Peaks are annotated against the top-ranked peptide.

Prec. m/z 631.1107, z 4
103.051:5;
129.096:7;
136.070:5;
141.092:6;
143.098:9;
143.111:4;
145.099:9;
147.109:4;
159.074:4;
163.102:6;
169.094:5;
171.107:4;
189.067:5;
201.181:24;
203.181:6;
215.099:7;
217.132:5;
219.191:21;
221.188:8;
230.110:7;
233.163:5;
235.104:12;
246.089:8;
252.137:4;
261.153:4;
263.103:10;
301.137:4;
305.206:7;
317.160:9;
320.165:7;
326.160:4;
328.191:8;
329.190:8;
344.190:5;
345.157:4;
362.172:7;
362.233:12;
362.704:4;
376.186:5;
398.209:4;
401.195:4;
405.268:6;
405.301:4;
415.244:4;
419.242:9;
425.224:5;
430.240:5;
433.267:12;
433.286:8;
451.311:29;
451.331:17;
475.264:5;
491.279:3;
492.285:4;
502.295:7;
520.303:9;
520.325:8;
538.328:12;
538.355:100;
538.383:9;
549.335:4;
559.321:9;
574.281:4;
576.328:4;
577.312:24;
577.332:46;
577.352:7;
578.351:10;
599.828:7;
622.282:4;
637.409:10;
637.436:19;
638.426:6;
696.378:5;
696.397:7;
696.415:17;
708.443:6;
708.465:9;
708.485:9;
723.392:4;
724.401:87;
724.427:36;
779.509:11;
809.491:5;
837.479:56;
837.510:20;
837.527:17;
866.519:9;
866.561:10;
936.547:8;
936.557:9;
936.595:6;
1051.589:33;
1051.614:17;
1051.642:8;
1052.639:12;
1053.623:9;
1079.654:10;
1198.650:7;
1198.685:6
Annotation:
internal MGG 246.089
internal DF 263.103
internal MGGV 345.157
internal VDF 362.172
b1 362.233
internal DFL 376.186
b2 433.267
y1 451.311
b3-H2O 502.295
b3 520.303
y2 538.355
a4 549.335
b4-H2O 559.321
b4 577.332
y3 637.409
a5 696.397
y4 708.465
b5 724.401
b6 837.479
y6 866.519
b7 936.547
b8 1051.589
y9 1079.654
b9 1198.650
Suggested sequence: (itraq8)-GASGFLVDFLMGGVSAAVSK(itraq8) 0.99
Modifications: an iTRAQ 8-plex tag on the N-terminus and an iTRAQ 8-plex tag on K20 | Chemical formula: C100[13C]14H185N27[15N]2O32S | Calculated mass: 2520.3872 Da | Precursor error: +10.5 ppm | Cleavages seen: 15 of 19 | Observed mass: 2520.414 Da | Order not fixed by the main ion series: L10-M11, G12-V14, S15-A16

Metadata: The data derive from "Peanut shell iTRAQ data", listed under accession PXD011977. This one is from Arachis hypogaea. Sample conditions: run type: fraction series; material: shell; extract: high-pH reversed-phase peptide fraction; itraq channels: mixed treatment conditions. Protease: trypsin. Acquisition was done on TripleTOF 5600.